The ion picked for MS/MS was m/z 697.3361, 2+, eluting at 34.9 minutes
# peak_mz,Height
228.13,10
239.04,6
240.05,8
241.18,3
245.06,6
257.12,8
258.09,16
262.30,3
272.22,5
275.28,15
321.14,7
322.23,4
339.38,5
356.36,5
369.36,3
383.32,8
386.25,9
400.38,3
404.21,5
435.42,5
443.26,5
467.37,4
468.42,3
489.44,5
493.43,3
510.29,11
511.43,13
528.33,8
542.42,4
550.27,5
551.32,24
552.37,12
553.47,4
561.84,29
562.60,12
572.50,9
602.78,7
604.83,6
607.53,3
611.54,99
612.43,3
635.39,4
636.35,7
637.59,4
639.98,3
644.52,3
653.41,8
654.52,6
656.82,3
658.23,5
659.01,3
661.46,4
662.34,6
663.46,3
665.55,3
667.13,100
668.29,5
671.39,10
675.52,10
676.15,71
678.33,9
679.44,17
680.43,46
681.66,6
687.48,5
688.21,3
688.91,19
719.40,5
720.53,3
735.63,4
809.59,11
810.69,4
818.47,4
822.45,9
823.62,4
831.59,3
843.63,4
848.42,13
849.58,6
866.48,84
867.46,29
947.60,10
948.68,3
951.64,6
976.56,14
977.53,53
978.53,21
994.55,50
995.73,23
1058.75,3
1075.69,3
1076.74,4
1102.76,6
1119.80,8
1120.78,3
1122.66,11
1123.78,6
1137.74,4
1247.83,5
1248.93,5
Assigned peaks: b2 = 272.22, y2 = 275.28, b3-NH3 = 383.32, y3-H2O = 386.25, b3 = 400.38, y3 = 404.21, b4-H2O = 510.29, b4-NH3 = 511.43, b4 = 528.33, y4 = 551.32, y4 iso1 = 552.37, y9 2+ = 561.84, y10 2+ = 611.54, y5-H2O = 662.34, y5 = 680.43, y6 = 809.59, y6 iso1 = 810.69, y7-H2O = 848.42, y7-H2O iso1 = 849.58, y7 = 866.48, y7 iso1 = 867.46, y8-H2O = 976.56, y8-NH3 = 977.53, y8-NH3 iso1 = 978.53, y8 = 994.55, y8 iso1 = 995.73, y9 = 1122.66, y9 iso1 = 1123.78
Candidate: [+43.0058]-EVKQGEEFEQK
Est. probability: 0.90
Chemical formula: C59H92N16O23; Calculated mass: 1392.6521 Da; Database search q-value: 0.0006; Taxon: Mus musculus; Neutral mass: 1392.658 Da; Residues the ladder does not order: Q10-K11

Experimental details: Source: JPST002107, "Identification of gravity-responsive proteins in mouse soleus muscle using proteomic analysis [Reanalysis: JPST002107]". The biological source of the sample is Mus musculus. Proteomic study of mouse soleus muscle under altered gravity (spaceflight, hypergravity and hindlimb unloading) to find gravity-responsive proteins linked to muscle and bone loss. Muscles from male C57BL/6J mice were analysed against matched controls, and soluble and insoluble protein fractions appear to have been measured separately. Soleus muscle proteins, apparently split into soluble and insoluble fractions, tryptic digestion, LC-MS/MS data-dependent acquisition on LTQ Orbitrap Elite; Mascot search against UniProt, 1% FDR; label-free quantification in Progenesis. Sample conditions: strain: C57BL/6J; material: soleus muscle; treatment: spaceflight. Digestion protease: trypsin. MS/MS acquired on LTQ Orbitrap Elite. Fragments were measured at unit resolution, so match them within 0.5 m/z.